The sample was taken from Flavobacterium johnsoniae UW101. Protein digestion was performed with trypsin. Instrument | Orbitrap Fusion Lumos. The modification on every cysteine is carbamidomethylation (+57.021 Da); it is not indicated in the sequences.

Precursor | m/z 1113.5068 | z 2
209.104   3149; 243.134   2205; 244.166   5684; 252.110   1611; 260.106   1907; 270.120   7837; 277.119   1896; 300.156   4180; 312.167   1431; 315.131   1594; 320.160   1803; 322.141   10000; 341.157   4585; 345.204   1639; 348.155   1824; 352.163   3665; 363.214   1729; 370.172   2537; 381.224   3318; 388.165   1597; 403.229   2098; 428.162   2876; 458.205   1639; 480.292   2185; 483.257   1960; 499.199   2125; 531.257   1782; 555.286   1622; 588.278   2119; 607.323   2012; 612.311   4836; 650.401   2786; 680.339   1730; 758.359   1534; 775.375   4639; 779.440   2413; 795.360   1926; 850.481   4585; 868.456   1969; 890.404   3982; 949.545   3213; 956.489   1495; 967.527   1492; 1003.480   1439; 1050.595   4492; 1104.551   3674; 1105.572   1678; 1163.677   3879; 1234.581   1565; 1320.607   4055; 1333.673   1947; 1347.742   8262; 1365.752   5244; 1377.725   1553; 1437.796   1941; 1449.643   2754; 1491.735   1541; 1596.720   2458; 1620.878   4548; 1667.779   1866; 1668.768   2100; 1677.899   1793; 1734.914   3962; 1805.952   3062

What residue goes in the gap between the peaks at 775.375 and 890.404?
The gap equals 115.029 and corresponds to aspartate (D), which has a residue mass of 115.027.

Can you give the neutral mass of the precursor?
The m/z less the proton mass (1.00728), all multiplied by 2, is 2224.999 Da.

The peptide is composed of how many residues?
Residue count: 21.

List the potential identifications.
1) IEGAGMAFESETIDYGTIAHN [0.99]

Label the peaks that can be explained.
243.134: b(2)
252.110: y(2)-H2O
260.106: int. AGM
270.120: y(2)
300.156: b(3)
315.131: int. EGAG
322.141: int. YGT
341.157: y(3)
348.155: int. AFE
555.286: y(5)
612.311: y(6)
775.375: y(7)
890.404: y(8)
1003.480: y(9)
1320.607: y(12)
1449.643: y(13)
1596.720: y(14)

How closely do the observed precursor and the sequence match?
The calculated m/z equals 1113.5046; accordingly, the error equals +2.0 ppm.

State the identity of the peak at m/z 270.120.
m/z 270.120, ion y(2), the last 2 residues (HN), charge 1+.